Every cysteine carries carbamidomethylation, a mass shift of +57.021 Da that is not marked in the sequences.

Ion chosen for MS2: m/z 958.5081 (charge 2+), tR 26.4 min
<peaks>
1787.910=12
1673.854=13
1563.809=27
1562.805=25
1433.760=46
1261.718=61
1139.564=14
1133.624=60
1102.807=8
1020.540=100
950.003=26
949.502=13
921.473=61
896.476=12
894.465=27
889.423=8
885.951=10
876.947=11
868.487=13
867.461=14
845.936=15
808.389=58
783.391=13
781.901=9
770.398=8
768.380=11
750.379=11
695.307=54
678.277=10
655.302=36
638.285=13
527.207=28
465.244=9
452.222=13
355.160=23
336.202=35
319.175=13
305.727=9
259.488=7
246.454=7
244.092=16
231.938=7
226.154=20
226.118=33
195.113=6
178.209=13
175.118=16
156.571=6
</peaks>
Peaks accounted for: 175.118 is y1, 226.118 is internal PQ, 226.154 is b2, 244.092 is internal EN, 336.202 is b3-H2O, 355.160 is internal PQE, 452.222 is y3, 465.244 is b4-H2O, 527.207 is internal PQEGD, 638.285 is y5, 655.302 is b6, 678.277 is y6-NH3, 695.307 is y6, 781.901 is y14^2, 783.391 is b7, 808.389 is y7, 845.936 is y15^2, 868.487 is a8, 885.951 is y16-NH3^2, 894.465 is y16^2, 896.476 is b8, 921.473 is y8, 949.502 is precursor-H2O^2, 950.003 is precursor-NH3^2, 1020.540 is y9, 1133.624 is y10, 1261.718 is y11, 1433.760 is y13, 1562.805 is y14, 1563.809 is y14 M+1, 1787.910 is y16
What it could be:
#1 KPQEGDKIVILGGENYR: 99%
Mods: none
Precursor mass error: -7.7 ppm
Share of listed intensity explained: 84%
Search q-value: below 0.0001
Protein match: Phosphoribosylformylglycinamidine synthase (purL, A5FAQ1)
Protein positions: 378-394
Organism: Flavobacterium johnsoniae
Order not shown by the fragments: G5-D6, G13-E14, N15-Y16

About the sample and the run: The sample was taken from Flavobacterium johnsoniae UW101. The sample: strain: UW101; material: soluble fraction; extract: SDS-PAGE gel bands, trypsin digest. Enzyme used for proteolysis: trypsin. The instrument was Orbitrap Fusion Lumos.